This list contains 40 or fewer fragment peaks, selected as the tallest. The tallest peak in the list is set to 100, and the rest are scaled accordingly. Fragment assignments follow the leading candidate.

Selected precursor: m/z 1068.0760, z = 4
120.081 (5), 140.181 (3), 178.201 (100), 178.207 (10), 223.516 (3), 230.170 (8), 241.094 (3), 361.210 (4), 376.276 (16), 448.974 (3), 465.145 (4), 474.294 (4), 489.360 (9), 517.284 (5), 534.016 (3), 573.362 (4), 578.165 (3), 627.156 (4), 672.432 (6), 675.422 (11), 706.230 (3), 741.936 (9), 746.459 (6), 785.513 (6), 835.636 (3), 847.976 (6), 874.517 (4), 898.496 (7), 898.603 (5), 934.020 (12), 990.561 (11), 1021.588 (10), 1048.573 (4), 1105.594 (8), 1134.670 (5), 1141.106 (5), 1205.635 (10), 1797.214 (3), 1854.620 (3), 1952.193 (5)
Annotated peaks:
ion	m/z
y1	376.28
y2	489.36
y4	675.42
y5	746.46
y6	874.52
y7	1021.59
y8	1134.67
b1	361.21
b2	474.29
b3	573.36
b4	672.43
b5	785.51
b6	898.60
b11++	741.94
b13++	847.98
b14++	898.50
b15++	934.02
b16++	990.56
b18++	1105.59
b19++	1141.11
imm F	120.08
intact tag	230.17
Best match: [+229.1629]-MLVVLLQANRDPDTAIDDAQVELDAQALFQAGELK[+229.1629]
Conf.: 0.99
PTMs: a TMT 6/10/11-plex tag on the N-terminus and a TMT 6/10/11-plex tag on K35; Elemental formula: C182[13C]8H312N46[15N]2O60S; Theoretical neutral mass: 4268.2768 Da; Mass error: -0.5 ppm; Matched intensity: 48%; Source protein: Annexin A5 (Anxa5, P48036); Residues: 150-184; Organism: Mus musculus; Neutral mass: 4268.275 Da; Residues whose order the peaks leave open: Q7-D11, P12-D13, Q20-A27, G32-E33

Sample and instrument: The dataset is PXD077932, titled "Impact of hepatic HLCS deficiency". The sample derives from Mus musculus. Protease: trypsin. Instrument = Orbitrap Fusion Lumos; fragmentation = HCD.